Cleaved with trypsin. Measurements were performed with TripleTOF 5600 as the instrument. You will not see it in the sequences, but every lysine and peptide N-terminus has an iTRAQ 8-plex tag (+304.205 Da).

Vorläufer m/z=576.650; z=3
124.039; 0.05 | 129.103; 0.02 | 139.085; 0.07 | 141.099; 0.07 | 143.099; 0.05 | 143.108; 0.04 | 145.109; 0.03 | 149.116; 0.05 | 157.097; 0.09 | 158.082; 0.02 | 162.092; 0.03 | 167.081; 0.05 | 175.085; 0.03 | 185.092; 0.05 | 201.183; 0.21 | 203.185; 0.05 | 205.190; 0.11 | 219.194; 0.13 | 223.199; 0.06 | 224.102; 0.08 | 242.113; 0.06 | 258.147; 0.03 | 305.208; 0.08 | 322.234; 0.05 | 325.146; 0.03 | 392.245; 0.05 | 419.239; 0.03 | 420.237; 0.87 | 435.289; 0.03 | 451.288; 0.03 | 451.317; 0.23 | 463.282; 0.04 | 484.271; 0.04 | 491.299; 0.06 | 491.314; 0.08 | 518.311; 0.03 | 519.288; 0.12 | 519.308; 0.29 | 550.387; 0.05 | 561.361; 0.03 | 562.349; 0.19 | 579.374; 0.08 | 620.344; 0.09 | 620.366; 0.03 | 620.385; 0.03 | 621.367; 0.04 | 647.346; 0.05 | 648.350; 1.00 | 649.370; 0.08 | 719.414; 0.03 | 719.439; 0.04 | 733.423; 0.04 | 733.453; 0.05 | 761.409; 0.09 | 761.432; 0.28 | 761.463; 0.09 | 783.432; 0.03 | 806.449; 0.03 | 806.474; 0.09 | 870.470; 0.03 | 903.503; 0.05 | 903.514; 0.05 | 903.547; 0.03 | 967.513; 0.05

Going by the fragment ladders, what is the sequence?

At charge 3+, a precursor m/z of 576.650 gives a neutral mass of 1726.928 Da.

Beginning at water plus a proton (19.018), read the y ions from the C-terminus:
y1 451.317: +432.299 = K(+304.21)
y2 579.374: +128.057 = Q
y4 783.432: +204.058 = possibly C + T, or G + M(+15.99) (order not shown)
y5 870.470: +87.038 = S
y6 967.513: +97.043 = P
Taking the last y ion from MH+ leaves 760.42 = a gap of unknown composition

b series, read from the N-terminus, beginning at a proton (1.007):
b1 420.237: +419.230 = D with the terminal +304.21
b2 519.308: +99.071 = V
b3 648.350: +129.042 = E
b4 761.432: +113.082 = L/I

Together the steps give DVELPS<gap 204.058>QK, with each open stretch written as its mass. Any L could be I.

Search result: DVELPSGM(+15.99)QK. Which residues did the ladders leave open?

Gap 204.058 -> GM(+15.99) (204.057)
Calculated mass 1726.938 Da; observed 1726.928 Da.

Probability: 0.99
Peak labels: {"157.097": "internal PS-CO", "167.081": "internal PS-H2O", "185.092": "internal PS", "224.102": "internal PSG-H2O", "242.113": "internal PSG", "305.208": "intact tag", "392.245": "a1", "420.237": "b1", "451.317": "y1", "484.271": "y6++", "491.314": "a2", "519.308": "b2", "561.361": "y2-H2O", "562.349": "y2-NH3", "579.374": "y2", "648.350": "b3", "719.439": "y4-CH4SO", "761.432": "b4", "783.432": "y4", "806.474": "y5-CH4SO", "870.470": "y5", "903.514": "y6-CH4SO", "967.513": "y6"}